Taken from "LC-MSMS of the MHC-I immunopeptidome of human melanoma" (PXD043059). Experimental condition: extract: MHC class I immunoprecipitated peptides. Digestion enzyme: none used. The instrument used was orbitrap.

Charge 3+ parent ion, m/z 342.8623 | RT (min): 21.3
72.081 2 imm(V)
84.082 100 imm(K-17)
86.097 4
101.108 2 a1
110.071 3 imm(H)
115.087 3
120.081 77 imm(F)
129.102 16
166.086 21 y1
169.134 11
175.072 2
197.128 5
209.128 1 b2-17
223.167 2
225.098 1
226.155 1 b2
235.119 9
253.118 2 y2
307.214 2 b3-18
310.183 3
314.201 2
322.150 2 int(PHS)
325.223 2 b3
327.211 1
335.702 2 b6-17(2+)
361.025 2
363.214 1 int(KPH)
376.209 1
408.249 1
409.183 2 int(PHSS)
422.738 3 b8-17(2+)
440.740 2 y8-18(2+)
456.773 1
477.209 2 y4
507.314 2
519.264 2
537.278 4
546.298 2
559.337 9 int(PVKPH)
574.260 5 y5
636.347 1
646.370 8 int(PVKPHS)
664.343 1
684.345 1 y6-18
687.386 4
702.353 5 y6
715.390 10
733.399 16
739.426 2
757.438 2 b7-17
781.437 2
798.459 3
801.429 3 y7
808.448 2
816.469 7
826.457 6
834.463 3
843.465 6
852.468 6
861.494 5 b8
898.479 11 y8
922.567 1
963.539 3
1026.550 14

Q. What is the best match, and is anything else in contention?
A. KPVKPHSSF
Assignment confidence: firm, 99%

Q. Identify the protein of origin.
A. Protein PRRC2C (PRRC2C, Q9Y520), residues 1297 to 1305.